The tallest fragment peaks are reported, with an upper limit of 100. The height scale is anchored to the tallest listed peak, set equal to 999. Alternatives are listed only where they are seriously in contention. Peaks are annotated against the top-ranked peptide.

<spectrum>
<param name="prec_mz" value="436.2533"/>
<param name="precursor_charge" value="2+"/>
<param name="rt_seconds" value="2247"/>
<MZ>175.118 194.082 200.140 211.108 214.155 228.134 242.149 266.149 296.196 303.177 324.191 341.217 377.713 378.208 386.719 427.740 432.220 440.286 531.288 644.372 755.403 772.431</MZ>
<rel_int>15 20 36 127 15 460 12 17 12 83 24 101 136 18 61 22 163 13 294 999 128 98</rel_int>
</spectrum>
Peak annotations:
175.12	y1
200.14	a2
211.11	b2-NH3
214.16	QL-CO internal
228.13	b2
242.15	QL internal
266.15	y5++
303.18	y3
324.19	b3-NH3
341.22	b3
377.71	y7-H2O++
378.21	y7-NH3++
386.72	y7++
427.74	precursor-NH3++
432.22	y4
440.29	b4
531.29	y5
644.37	y6
755.40	y7-NH3
772.43	y7
Leading candidate: VQLVEGAR, 0.99
Chemical formula: C37H66N12O12; Calculated monoisotopic mass: 870.4923 Da; Precursor mass error: -0.3 ppm; Protein match: Pre-mRNA-splicing factor prp12 (prp12, Q9UTT2); Neutral mass: 870.492 Da

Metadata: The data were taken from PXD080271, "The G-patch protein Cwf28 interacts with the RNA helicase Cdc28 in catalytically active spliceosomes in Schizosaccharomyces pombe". Taxonomy: Schizosaccharomyces pombe. The digesting enzyme was trypsin. Fragment spectra were generated by HCD and measured on LTQ Orbitrap Elite.